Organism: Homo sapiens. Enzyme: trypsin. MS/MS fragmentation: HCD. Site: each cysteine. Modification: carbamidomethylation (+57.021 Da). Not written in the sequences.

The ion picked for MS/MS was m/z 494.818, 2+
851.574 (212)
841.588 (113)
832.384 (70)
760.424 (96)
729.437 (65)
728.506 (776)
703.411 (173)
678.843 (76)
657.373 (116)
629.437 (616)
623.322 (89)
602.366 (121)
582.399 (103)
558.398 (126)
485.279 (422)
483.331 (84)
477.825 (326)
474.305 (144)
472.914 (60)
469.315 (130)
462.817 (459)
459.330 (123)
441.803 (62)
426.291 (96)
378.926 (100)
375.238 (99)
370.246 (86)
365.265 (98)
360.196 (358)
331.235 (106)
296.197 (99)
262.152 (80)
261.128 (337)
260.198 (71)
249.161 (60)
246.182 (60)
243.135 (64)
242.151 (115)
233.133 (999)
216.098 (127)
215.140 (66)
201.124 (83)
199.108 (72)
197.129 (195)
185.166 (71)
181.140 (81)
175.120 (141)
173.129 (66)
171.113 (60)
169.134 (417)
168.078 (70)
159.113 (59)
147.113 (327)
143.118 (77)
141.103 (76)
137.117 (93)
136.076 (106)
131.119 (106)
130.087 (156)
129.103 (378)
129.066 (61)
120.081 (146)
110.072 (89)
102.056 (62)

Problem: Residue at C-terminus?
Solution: K, that is, lysine.

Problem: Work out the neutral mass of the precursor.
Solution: The calculation (m/z − 1.00728) × 2 returns 987.621 Da.

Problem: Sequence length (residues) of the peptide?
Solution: The peptide has 9 residues.

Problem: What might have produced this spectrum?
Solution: M[+15.9949]LVAVKALK, probability 99%

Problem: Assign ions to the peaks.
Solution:
y1-H2O: 129.103
y1-NH3: 130.087
y1: 147.113
b2-CH4SO: 197.129
a2: 233.133
y2: 260.198
b2: 261.128
b3-CH4SO: 296.197
y3: 331.235
b3: 360.196
internal-AVKA: 370.246
y4: 459.330
prec-CH4SO²⁺: 462.817
y5: 558.398
y6: 629.437
y7: 728.506
b7: 729.437
y8: 841.588

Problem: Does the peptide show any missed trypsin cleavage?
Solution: Yes; the enzyme missed 1, after K6.

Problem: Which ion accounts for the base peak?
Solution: The annotation at m/z 233.133 is a2, which stands for the first 2 residues (ML), charge 1+, minus CO.